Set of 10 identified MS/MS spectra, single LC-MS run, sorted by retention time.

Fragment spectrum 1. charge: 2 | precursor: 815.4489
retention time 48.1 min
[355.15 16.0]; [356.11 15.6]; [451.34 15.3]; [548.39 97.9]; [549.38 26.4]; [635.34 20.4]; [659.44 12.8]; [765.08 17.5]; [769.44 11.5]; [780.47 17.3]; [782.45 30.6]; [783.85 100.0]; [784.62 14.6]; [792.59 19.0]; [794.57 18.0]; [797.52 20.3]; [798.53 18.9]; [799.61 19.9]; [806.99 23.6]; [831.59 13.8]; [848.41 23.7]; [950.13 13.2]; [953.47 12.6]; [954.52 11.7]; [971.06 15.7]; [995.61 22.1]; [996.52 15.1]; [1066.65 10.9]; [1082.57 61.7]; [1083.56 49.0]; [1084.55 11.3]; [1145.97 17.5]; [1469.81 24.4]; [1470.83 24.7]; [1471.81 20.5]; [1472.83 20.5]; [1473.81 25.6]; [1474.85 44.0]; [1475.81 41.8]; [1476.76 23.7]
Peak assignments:
451.34	y1
548.39	y2
549.38	y2+i
635.34	b3
659.44	y3-H2O
782.45	b4
848.41	y5
953.47	b6
995.61	y6
996.52	y6+i
1082.57	b7
1083.56	b7+i
Interpretation: [TMTpro]-AC[Carbamidomethyl]VFGNEPK[TMTpro] - 0.99
Chemical formula: C60[13C]14H118N14[15N]4O20S | Backbone bonds with an ion: 5 of 8 | Source protein: Adenosine 3'-phospho 5'-phosphosulfate transporter 1 (SLC35B2, Q8TB61) | Residues: 79-87

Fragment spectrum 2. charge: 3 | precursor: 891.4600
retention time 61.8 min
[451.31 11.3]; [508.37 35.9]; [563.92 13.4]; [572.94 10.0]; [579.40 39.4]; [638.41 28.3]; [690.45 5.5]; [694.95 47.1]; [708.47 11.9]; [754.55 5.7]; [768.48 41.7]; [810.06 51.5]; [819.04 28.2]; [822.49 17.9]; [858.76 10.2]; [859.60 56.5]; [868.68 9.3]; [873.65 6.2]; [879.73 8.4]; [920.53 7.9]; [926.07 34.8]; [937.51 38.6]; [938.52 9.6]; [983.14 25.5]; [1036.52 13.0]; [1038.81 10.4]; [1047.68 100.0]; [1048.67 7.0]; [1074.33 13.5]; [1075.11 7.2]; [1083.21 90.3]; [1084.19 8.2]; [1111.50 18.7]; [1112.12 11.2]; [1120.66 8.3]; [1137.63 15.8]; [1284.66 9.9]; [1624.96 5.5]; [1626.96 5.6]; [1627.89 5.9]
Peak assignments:
451.31	y1
508.37	y2
563.92	b8-H2O^2
572.94	b8^2
579.40	y3
638.41	b9^2
694.95	b10^2
708.47	y4
768.48	b11^2
810.06	b12-H2O^2
819.04	b12^2
822.49	y5
859.60	b13-H2O^2
868.68	b13^2
920.53	y6-NH3
926.07	b14^2
937.51	y6
938.52	y6+i
983.14	b15^2
1036.52	y7
1038.81	b16-H2O^2
1047.68	b16^2
1074.33	b17-H2O^2
1083.21	b17^2
1111.50	b18^2
1120.66	y8-NH3
1137.63	y8
1284.66	y9
Interpretation: [TMTpro]-MHSPQTSAMLFTVDNEAGK[TMTpro] - 0.99
Chemical formula: C103[13C]14H188N26[15N]4O36S2 | Backbone bonds with an ion: 11 of 18 | Source protein: Alanine--tRNA ligase, cytoplasmic (AARS1, P49588) | Residues: 880-898

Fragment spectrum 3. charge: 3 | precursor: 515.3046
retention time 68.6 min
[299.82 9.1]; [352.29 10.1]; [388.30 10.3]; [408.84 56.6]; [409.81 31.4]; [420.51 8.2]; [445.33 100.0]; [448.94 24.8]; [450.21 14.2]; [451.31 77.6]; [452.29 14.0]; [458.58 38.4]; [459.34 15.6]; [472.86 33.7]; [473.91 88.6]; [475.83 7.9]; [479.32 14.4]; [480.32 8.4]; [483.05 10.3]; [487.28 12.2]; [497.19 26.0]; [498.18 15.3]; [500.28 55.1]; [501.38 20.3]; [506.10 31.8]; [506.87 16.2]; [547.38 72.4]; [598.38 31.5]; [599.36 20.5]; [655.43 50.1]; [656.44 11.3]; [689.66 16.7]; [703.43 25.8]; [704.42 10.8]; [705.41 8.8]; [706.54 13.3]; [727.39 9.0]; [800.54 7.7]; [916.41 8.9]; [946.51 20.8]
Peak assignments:
299.82	y2^2
420.51	y5^2
445.33	b6^2
451.31	y1
452.29	y1+i
473.91	b7^2
547.38	b8^2
598.38	y2
655.43	y3
656.44	y3+i
800.54	b5-H2O
946.51	b7
Interpretation: [TMTpro]-DGIDLAGFK[TMTpro] - 0.99
Chemical formula: C58[13C]14H116N12[15N]4O20 | Backbone bonds with an ion: 4 of 8 | Source protein: Collagen alpha-1(XIV) chain (COL14A1, Q05707) | Residues: 1223-1231

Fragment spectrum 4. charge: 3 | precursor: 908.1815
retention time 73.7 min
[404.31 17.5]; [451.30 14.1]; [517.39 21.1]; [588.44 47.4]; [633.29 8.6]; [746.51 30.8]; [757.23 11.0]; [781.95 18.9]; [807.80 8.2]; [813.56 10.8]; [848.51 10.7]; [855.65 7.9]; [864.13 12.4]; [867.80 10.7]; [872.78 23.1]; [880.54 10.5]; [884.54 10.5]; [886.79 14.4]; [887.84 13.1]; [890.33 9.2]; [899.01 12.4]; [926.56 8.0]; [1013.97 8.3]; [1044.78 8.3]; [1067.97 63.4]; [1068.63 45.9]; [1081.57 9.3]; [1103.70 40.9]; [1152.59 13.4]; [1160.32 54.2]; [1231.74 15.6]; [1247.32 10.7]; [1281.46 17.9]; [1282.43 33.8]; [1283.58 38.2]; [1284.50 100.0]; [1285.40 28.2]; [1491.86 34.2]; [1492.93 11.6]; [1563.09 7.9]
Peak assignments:
404.31	b1
451.30	y1
517.39	b2
588.44	b3
633.29	y8^2
746.51	y10^2
781.95	y11^2
813.56	b5
848.51	y4-NH3
855.65	y12^2
899.01	y13^2
926.56	b6
1067.97	y16^2
1081.57	y6
1103.70	y17^2
1152.59	y7
1160.32	y18^2
1231.74	b9
1491.86	y10
1492.93	y10+i
1563.09	y11
Interpretation: [TMTpro]-VLAPQISFAPEIASEEERK[TMTpro] - 0.99
Chemical formula: C110[13C]14H202N26[15N]4O37 | Backbone bonds with an ion: 12 of 18 | Source protein: Ribosyldihydronicotinamide dehydrogenase [quinone] (NQO2, P16083) | Residues: 184-202

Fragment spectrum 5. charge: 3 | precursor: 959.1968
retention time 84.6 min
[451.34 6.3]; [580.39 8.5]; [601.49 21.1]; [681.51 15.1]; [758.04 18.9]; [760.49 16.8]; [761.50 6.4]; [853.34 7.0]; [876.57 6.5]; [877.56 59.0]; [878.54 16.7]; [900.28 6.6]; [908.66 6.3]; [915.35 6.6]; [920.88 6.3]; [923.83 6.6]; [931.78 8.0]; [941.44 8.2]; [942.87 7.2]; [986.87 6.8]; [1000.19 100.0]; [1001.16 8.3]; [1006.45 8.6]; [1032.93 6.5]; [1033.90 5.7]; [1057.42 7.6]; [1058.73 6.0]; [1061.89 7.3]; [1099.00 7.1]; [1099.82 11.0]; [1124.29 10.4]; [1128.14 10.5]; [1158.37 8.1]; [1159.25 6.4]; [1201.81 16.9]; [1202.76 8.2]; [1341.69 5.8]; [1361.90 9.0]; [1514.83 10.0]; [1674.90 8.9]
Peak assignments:
451.34	y1
580.39	y2
601.49	y8^2
681.51	y9^2
758.04	b12^2
760.49	b5
761.50	b5+i
877.56	y5
878.54	y5+i
1000.19	b16^2
1058.73	y16^2
1158.37	y18^2
1201.81	y8
1202.76	y8+i
1361.90	y9
1514.83	b12
1674.90	b13
Interpretation: [TMTpro]-AALSLPTNVEDVC[Carbamidomethyl]PNIPSLEK[TMTpro] - 0.90
Chemical formula: C114[13C]14H213N27[15N]4O40S | Backbone bonds with an ion: 7 of 20 | Source protein: Ryanodine receptor 2 (RYR2, Q92736) | Residues: 3193-3213

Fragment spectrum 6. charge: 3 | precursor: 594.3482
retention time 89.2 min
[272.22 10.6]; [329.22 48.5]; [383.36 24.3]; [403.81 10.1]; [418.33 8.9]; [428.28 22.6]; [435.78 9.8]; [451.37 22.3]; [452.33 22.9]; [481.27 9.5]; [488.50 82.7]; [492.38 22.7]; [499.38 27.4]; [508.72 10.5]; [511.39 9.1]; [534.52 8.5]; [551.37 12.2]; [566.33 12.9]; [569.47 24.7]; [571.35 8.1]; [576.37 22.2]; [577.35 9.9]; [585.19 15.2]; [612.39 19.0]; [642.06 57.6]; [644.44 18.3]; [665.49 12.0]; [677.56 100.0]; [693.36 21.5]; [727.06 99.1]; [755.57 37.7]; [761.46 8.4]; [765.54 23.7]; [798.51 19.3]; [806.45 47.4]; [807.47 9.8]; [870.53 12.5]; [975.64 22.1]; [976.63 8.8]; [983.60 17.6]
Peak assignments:
272.22	y2
329.22	y3
418.33	b1
428.28	y4
481.27	y5-H2O
492.38	b6^2
499.38	y5
569.47	y10^2
576.37	b7-H2O^2
612.39	y6
642.06	b8^2
644.44	b3
677.56	b9^2
727.06	b10^2
755.57	b11^2
798.51	y7
870.53	b5
983.60	b6
Interpretation: [TMTpro]-IPEPELWLAVGPR - 0.99
Chemical formula: C78[13C]7H134N18[15N]2O21 | Backbone bonds with an ion: 9 of 12 | Source protein: L-fucose kinase (FCSK, Q8N0W3) | Residues: 755-767

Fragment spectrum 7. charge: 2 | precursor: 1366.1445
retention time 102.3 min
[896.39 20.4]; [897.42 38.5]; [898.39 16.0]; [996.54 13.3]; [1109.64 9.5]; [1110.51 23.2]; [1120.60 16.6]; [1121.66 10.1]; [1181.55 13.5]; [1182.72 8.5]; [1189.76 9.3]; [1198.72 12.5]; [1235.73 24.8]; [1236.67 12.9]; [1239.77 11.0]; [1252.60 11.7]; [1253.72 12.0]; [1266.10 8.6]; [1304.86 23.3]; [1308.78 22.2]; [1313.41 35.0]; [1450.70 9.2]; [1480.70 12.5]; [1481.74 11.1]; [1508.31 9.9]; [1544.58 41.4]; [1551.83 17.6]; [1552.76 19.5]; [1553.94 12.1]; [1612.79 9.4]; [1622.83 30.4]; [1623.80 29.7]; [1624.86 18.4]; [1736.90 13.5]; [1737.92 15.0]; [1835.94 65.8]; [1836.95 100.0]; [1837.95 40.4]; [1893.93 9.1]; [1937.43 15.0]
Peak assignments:
896.39	y8
1109.64	y10
1120.60	b6
1121.66	b6+i
1235.73	b7
1236.67	b7+i
1480.70	b9
1481.74	b9+i
1551.83	b10
1552.76	b10+i
1622.83	b11
1623.80	b11+i
1736.90	b12
1737.92	b12+i
1835.94	b13
Interpretation: [TMTpro]-VYINYYDMNAANVGWNNSTFA - 0.90
Chemical formula: C118[13C]7H176N28[15N]2O37S | Backbone bonds with an ion: 7 of 20 | Source protein: Macrophage migration inhibitory factor (MIF, P14174) | Residues: 95-115

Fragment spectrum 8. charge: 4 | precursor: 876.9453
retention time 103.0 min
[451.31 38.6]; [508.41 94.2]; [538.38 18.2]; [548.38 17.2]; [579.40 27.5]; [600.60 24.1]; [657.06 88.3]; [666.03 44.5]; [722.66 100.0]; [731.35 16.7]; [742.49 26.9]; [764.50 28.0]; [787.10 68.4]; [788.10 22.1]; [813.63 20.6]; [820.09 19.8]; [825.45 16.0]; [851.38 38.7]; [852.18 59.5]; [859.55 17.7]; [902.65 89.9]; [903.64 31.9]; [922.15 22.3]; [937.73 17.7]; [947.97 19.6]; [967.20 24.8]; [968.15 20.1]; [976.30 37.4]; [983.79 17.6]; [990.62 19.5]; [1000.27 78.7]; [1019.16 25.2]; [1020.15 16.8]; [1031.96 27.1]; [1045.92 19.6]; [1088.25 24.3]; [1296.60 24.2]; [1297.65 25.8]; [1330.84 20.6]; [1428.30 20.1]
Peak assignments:
451.31	y1
508.41	y2
579.40	y3
666.03	b8^2
722.66	b9^2
742.49	y4
787.10	b10^2
825.45	b4
902.65	y13^2
967.20	y14^2
1031.96	y15^2
1045.92	b14^2
1088.25	y16^2
1330.84	b8
Interpretation: [TMTpro]-LMFEYQTLLEEPQYGENMEIYAGK[TMTpro] - 0.90
Chemical formula: C147[13C]14H244N30[15N]4O48S2 | Backbone bonds with an ion: 10 of 23 | Source protein: BRISC and BRCA1-A complex member 2 (BABAM2, Q9NXR7) | Residues: 138-161

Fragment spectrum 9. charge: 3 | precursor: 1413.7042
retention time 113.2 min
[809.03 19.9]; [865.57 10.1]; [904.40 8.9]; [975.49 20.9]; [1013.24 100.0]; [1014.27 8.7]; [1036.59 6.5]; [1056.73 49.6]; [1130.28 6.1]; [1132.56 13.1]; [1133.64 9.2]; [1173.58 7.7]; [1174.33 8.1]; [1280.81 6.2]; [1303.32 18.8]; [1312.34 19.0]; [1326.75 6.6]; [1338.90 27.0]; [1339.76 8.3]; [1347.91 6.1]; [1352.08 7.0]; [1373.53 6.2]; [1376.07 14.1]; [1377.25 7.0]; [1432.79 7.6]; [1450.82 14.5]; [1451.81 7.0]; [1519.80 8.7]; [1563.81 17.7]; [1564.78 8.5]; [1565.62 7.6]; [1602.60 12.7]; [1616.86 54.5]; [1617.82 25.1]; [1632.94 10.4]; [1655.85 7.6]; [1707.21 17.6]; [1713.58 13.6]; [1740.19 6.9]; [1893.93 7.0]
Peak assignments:
809.03	y15^2
865.57	y16^2
904.40	y8
975.49	y9
1013.24	y19^2
1036.59	b7
1056.73	y20^2
1130.28	y21^2
1173.58	y22^2
1303.32	b22-H2O^2
1312.34	b22^2
1338.90	y25^2
1432.79	b11-H2O
1450.82	b11
1451.81	b11+i
1519.80	y14
1563.81	b12
1564.78	b12+i
1602.60	y30^2
1616.86	y15
1617.82	y15+i
1632.94	b28^2
1893.93	b15
Interpretation: [TMTpro]-DIEVTSSPDDSIGC[Carbamidomethyl]LSFSPPTLPGNFLIAGSWANDVR - 0.90
Chemical formula: C181[13C]7H289N45[15N]2O62S | Backbone bonds with an ion: 12 of 36 | Source protein: mRNA export factor RAE1 (RAE1, P78406) | Residues: 31-67

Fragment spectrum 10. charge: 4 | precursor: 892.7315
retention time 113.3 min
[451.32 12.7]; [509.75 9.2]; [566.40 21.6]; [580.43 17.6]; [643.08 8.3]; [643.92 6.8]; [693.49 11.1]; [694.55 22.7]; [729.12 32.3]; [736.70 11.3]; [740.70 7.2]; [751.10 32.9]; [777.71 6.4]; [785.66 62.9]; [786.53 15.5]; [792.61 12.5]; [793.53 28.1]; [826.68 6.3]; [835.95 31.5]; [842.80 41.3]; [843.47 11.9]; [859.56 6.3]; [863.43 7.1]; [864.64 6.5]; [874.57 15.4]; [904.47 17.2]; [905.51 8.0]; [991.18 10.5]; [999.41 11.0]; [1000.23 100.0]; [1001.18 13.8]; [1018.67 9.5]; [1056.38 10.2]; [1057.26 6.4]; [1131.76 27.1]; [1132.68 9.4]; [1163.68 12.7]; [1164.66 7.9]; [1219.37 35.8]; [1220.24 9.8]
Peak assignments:
451.32	y1
566.40	b8^2
580.43	y2
693.49	y3
729.12	b11^2
785.66	b12^2
792.61	y4
991.18	y16-H2O^2
1000.23	y16^2
1018.67	b7
1056.38	b17^2
1131.76	b8
1132.68	b8+i
1219.37	y20^2
Interpretation: [TMTpro]-SPDTSLLLPDLLPMTDPFGSTSDAVIEK[TMTpro] - 0.90
Chemical formula: C147[13C]14H261N31[15N]4O52S | Backbone bonds with an ion: 9 of 27 | Source protein: AP2-associated protein kinase 1 (AAK1, Q2M2I8) | Residues: 797-824

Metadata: The sample derives from Homo sapiens. Conditions of this sample: material: retina (macular punch inferior to fovea); mixed in multiplex: post-mortem interval 12 h and 18 h, 7 donors; fraction: high pH fraction 29% acetonitrile. Proteolysis: trypsin. The instrument in this experiment was Orbitrap Eclipse; ions were fragmented by CID. Low-resolution MS/MS; allow 0.5 m/z on fragment masses.